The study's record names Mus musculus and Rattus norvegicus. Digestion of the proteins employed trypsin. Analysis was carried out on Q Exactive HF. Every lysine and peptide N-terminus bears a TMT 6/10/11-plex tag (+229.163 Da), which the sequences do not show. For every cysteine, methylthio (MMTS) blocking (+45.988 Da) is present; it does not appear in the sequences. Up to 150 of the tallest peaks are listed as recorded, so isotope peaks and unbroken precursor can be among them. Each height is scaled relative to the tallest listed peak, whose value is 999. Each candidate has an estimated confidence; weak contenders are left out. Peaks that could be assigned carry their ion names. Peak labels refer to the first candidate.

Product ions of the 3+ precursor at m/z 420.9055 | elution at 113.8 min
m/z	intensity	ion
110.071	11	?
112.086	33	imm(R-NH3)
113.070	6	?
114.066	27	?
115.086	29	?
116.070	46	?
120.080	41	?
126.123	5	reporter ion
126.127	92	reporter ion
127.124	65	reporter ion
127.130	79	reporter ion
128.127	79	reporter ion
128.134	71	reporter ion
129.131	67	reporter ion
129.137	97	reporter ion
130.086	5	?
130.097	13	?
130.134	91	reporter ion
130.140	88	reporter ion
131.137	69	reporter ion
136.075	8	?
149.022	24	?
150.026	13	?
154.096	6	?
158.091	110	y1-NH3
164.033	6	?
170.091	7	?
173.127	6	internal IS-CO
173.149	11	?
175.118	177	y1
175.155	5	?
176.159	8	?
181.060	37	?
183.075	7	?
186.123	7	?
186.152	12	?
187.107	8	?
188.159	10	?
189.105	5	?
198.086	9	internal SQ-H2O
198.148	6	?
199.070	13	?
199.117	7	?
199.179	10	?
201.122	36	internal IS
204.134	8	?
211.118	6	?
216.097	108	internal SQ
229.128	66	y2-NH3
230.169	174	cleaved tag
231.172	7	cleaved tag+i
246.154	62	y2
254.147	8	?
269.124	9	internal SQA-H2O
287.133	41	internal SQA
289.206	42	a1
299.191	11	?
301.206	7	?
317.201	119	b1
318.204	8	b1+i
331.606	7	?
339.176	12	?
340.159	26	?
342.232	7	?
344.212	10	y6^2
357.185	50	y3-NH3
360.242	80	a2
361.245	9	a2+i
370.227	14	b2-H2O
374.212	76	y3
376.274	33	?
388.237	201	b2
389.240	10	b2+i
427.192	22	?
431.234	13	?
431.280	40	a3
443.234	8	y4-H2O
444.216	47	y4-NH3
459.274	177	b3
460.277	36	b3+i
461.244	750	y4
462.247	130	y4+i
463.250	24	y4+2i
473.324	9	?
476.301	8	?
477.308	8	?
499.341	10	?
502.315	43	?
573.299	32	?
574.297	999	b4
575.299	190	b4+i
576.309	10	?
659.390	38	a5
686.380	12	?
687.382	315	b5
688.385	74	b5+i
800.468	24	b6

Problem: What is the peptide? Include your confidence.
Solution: SAADLISQAR, near certain

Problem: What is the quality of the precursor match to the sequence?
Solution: The m/z should be 420.9085 in theory, so the error is -7.1 ppm.

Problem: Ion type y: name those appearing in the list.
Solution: y1, y2, y3, y4 and y6.

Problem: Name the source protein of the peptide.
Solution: Dihydropyrimidinase-related protein 3 (Dpysl3, Q62188, Mus musculus), residues 259 to 268; it is shared, with other genes numbering 1.

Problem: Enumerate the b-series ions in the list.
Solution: b1, b2, b3, b4, b5 and b6.